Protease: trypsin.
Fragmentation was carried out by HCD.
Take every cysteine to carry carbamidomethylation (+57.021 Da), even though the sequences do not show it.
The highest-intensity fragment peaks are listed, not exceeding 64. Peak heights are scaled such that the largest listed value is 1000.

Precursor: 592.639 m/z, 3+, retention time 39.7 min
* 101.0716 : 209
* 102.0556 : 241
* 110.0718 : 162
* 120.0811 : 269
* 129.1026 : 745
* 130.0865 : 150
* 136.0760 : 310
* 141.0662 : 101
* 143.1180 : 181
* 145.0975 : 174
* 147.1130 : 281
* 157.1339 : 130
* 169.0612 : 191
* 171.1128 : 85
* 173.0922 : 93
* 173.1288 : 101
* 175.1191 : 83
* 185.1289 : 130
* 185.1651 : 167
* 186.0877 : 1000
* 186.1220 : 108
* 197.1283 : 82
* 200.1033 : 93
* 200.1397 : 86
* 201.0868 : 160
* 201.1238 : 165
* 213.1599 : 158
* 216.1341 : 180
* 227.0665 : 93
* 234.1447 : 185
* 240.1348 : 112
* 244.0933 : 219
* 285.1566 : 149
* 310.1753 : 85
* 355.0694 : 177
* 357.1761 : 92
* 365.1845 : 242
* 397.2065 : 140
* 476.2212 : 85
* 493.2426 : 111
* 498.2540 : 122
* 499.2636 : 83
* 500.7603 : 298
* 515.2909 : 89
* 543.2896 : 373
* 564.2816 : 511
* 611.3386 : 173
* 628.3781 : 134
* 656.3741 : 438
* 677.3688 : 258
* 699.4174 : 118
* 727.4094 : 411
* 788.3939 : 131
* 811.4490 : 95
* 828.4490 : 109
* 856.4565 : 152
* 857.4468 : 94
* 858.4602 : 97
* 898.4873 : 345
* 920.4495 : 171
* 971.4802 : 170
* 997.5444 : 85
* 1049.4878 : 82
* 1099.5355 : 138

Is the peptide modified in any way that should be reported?
No.

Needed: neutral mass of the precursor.
Evaluating 3 × (m/z − 1.00728) gives 1774.895 Da.

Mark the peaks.
101.0716	imm. Q
102.0556	a1
129.1026	y1-H2O
130.0865	y1-NH3
147.1130	y1
216.1341	y2-H2O
234.1447	y2
357.1761	DQL internal
365.1845	y3
476.2212	y4-NH3
493.2426	y4
515.2909	a5
543.2896	b5
564.2816	y5
628.3781	a6
656.3741	b6
677.3688	y6
699.4174	a7
727.4094	b7
788.3939	y7-NH3
856.4565	b8
920.4495	y8
971.4802	b9
1049.4878	y9
1099.5355	b10

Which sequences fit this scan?
ERGTVLAEDQLAQMSK
Confidence: 0.98

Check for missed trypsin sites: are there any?
The peptide has 1, after R2.

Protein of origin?
Vacuolar-sorting protein SNF8 (SNF8, Q96H20, Homo sapiens), residues 23 to 38 (not unique: other genes encoding it, 1).

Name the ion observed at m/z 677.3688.
m/z: 677.3688 | Ion: y6 | Description: the last 6 residues (LAQMSK), charge 1+